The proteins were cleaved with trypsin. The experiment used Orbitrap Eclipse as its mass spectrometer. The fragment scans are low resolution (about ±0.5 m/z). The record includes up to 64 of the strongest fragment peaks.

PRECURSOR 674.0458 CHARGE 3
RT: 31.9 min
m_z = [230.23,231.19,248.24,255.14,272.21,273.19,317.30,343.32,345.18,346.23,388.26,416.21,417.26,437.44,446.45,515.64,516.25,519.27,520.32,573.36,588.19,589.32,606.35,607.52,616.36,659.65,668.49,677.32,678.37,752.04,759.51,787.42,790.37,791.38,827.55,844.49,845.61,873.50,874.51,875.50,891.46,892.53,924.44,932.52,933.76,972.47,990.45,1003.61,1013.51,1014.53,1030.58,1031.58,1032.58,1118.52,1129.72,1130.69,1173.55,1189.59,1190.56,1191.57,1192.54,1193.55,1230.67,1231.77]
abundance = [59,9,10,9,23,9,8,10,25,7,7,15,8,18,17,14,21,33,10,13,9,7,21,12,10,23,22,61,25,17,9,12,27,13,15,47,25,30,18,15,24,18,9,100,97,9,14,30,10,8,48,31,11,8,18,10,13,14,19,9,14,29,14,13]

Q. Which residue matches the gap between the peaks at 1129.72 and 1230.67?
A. The spacing comes out at 100.95. That corresponds to threonine (T), residue mass 101.05.

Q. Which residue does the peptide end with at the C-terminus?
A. That is arginine (R).

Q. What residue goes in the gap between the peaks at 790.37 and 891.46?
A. Gap of 101.09 observed, consistent with residue mass 101.05 for threonine (T).

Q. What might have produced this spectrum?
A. [TMT6plex]-SSDSALTVWGTGK[TMT6plex]PR (confidence 99%)

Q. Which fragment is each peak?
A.
m/z 255.14: y(2)-NH3
m/z 272.21: y(2)
m/z 317.30: b(1)
m/z 437.44: b(7)-H2O²⁺
m/z 446.45: b(7)²⁺
m/z 519.27: b(3)
m/z 520.32: b(3) iso1
m/z 606.35: b(4)
m/z 677.32: b(5)
m/z 678.37: b(5) iso1
m/z 787.42: y(5)
m/z 790.37: b(6)
m/z 791.38: b(6) iso1
m/z 844.49: y(6)
m/z 845.61: y(6) iso1
m/z 873.50: b(7)-H2O
m/z 874.51: b(7)-H2O iso1
m/z 891.46: b(7)
m/z 892.53: b(7) iso1
m/z 990.45: b(8)
m/z 1030.58: y(7)
m/z 1031.58: y(7) iso1
m/z 1129.72: y(8)
m/z 1130.69: y(8) iso1
m/z 1230.67: y(9)
m/z 1231.77: y(9) iso1

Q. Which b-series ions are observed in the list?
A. b1, b3, b4, b5, b6, b7 and b8.

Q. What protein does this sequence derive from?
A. GDP-L-fucose synthase (Gfus, P23591), residues 200 to 214.